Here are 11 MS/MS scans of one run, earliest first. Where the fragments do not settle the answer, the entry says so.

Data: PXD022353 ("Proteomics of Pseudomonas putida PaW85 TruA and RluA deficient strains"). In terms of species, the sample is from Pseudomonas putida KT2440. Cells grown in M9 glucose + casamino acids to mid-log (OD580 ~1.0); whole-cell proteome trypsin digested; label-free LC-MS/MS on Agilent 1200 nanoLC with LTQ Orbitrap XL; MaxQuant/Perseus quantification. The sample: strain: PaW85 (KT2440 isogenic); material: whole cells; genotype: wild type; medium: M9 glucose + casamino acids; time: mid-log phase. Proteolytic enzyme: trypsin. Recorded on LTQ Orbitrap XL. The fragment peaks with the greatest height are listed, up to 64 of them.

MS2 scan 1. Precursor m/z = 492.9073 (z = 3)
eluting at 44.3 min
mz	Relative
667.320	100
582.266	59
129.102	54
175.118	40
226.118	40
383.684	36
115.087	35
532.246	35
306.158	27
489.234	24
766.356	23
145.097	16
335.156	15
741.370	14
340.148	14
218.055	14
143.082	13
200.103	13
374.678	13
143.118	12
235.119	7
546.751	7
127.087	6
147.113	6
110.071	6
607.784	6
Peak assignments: 175.118 -> y(1), 489.234 -> y(8)++, 546.751 -> y(9)++, 582.266 -> y(10)++, 667.320 -> y(12)++, 143.082 -> b(2), 200.103 -> b(3), 115.087 -> a(2)
Candidates: {"AAGLADTTEEGRER isolated at M+1": "good, 90%"}
Protein: Glycoside hydrolase (PP_4041, Q88FP8)

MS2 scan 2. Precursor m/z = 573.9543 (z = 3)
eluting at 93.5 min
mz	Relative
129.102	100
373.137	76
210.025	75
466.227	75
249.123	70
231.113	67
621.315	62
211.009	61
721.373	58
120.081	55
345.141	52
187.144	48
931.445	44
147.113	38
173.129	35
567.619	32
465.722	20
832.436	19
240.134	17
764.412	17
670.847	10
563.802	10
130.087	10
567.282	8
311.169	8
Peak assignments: 147.113 -> y(1), 563.802 -> y(9)++, 621.315 -> y(10)++, 670.847 -> y(11)++, 721.373 -> y(12)++, 129.102 -> y(1)-H2O, 130.087 -> y(1)-NH3, 249.123 -> a(2), 567.282 -> p-H2O+++, 567.619 -> p-NH3+++, 120.081 -> immonium F
Candidates: {"EFTVDKSC(cam)KEFTVK isolated at M+2": "good, 90%"}
Protein: Azurin (PP_4870, Q88DF5)

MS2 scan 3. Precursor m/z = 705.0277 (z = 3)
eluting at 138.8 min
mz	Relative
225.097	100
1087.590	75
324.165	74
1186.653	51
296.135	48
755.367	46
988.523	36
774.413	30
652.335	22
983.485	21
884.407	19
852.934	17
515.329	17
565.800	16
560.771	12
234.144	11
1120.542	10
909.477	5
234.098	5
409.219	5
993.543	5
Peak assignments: 234.144 -> y(2), 755.367 -> y(7), 884.407 -> y(8), 983.485 -> y(9), 1120.542 -> y(10), 560.771 -> y(10)++, 852.934 -> y(16)++, 909.477 -> y(17)++, 652.335 -> y(18)+++, 296.135 -> b(3), 409.219 -> b(4), 993.543 -> b(10), 565.800 -> b(11)++
Candidates: {"GTHLDTVIGVHVEPFGGYSK": "good, 85%", "GTHLETVVGVHVEPFGGYSK": "speculative, 5%"}

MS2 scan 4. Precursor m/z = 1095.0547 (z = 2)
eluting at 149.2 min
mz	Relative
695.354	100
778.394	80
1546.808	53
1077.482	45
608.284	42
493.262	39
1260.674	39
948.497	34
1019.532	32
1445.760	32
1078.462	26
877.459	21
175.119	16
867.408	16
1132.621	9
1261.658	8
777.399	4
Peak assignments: 493.262 -> y(5), 608.284 -> y(6), 778.394 -> y(8), 877.459 -> y(9), 948.497 -> y(10), 1019.532 -> y(11), 1132.621 -> y(12), 1260.674 -> y(14), 1445.760 -> y(16), 1546.808 -> y(17)
Candidates: {"LDNGSGVTGQGALAAVGLN(deam)SGTTK": "good, 90%"}
Protein: Flagellin (fliC, Q88ES5)

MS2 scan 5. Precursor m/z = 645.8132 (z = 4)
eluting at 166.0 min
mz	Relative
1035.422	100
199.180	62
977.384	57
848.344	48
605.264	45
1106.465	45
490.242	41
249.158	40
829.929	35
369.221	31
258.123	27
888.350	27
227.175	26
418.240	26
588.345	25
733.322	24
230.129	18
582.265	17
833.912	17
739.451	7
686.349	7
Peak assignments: 490.242 -> y(3), 605.264 -> y(4), 733.322 -> y(5), 848.344 -> y(6), 977.384 -> y(7), 227.175 -> b(2), 686.349 -> b(13)-H2O++, 199.180 -> a(2)
Candidates: {"LLTGAELPEHQAEVIEDQDWER isolated at M+2": "tentative, 45%", "LLTGAELPEHQ(deam)AEVIEDQDWER isolated at M+1": "tentative, 45%"}
Protein: Ribosomal protein L11 methyltransferase (prmA, Q88DK7)

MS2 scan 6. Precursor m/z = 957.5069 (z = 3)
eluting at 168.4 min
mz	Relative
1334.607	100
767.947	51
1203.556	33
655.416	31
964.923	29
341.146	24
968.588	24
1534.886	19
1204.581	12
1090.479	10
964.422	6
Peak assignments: 655.416 -> y(7), 968.588 -> y(10), 1534.886 -> y(15), 767.947 -> y(15)++, 1090.479 -> b(10), 1203.556 -> b(11), 1334.607 -> b(12), 341.146 -> int(PQD)
Candidates: {"ERLSMAESEGLMPQDLINAKPVAAAVK isolated at M+2": "tentative, 60%"}

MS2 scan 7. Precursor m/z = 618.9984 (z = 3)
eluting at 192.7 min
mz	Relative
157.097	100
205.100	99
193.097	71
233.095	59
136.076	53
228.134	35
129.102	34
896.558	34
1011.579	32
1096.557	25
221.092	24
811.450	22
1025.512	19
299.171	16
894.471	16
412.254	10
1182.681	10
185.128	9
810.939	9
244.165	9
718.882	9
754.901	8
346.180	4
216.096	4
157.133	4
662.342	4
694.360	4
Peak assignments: 694.360 -> y(6), 894.471 -> y(8), 1025.512 -> y(9), 1096.557 -> y(10), 662.342 -> y(12)++, 718.882 -> y(13)++, 810.939 -> y(15)++, 233.095 -> b(2), 346.180 -> b(3), 129.102 -> y(1)-H2O, 205.100 -> a(2), 299.171 -> int(AIN), 412.254 -> int(LAIN)
Candidates: {"TMLAINLAMSIAHHTTK isolated at M+2": "firm, 99%"}
Protein: non-specific protein-tyrosine kinase (PP_3128, Q88I73)

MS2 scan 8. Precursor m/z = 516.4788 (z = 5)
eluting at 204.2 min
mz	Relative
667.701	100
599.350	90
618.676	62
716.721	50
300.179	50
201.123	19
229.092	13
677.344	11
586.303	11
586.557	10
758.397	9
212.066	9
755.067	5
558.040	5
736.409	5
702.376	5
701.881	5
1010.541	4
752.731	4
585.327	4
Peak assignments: 599.350 -> y(5), 300.179 -> y(5)++, 736.409 -> y(6), 618.676 -> y(15)+++, 667.701 -> y(16)+++, 716.721 -> y(17)+++, 201.123 -> b(2), 1010.541 -> y(8)-NH3, 701.881 -> b(12)-H2O++, 229.092 -> int(NN)
Candidates: {"SLNNFFTIRDVLEKYHPEVVR isolated at M+2": "good, 85%"}
Protein: Cysteine--tRNA ligase (cysS, Q88IU4)

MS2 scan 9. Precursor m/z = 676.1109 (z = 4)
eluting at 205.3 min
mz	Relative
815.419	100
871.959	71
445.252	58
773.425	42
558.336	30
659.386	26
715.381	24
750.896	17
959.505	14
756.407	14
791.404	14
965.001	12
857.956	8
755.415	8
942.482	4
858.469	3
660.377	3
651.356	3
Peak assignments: 445.252 -> y(4), 558.336 -> y(5), 659.386 -> y(6), 773.425 -> y(7), 959.505 -> y(8), 791.404 -> b(7), 651.356 -> b(12)++, 715.381 -> b(13)++, 750.896 -> b(14)++, 815.419 -> b(15)++, 871.959 -> b(16)++, 965.001 -> b(17)++, 755.415 -> y(7)-H2O, 942.482 -> y(8)-NH3
Candidates: {"RALTYAN(deam)GRPSLQAELWNTIAQAR": "good, 85%"}
Protein: Uncharacterized protein (PP_4682, Q88DY6)

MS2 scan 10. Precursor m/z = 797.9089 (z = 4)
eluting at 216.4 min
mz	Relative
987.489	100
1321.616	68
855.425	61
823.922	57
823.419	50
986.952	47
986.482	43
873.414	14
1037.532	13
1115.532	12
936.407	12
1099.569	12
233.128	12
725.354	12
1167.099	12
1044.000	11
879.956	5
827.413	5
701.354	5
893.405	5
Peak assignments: 1321.616 -> y(10), 725.354 -> y(11)++, 823.419 -> y(13)++, 879.956 -> y(14)++, 1167.099 -> y(19)++, 855.425 -> b(8), 1115.532 -> b(10), 823.922 -> y(13)++ isotope
Candidates: {"LPLEMDGVPYVSQLPVKPGEYFDYKFR isolated at M+1": "tentative, 60%"}

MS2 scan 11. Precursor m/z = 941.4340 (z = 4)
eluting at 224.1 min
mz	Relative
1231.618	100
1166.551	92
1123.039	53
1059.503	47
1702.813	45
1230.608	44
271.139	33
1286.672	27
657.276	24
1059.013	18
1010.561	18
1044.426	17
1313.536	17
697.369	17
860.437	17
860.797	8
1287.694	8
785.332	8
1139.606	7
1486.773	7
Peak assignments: 697.369 -> y(6), 1010.561 -> y(9), 1139.606 -> y(10), 1286.672 -> y(11), 1486.773 -> y(13), 1702.813 -> y(15), 1059.013 -> y(19)++, 1123.039 -> y(21)++, 1166.551 -> y(22)++, 271.139 -> b(3), 657.276 -> b(7), 785.332 -> b(8), 1044.426 -> b(10), 1313.536 -> b(13)-H2O
Candidates: {"AQAAADEQMQGETVSGAGDEITDAEFESLLDQLHGK isolated at M+1": "good, 90%"}
Protein: Chemotaxis protein CheA (cheA, Q88EW4)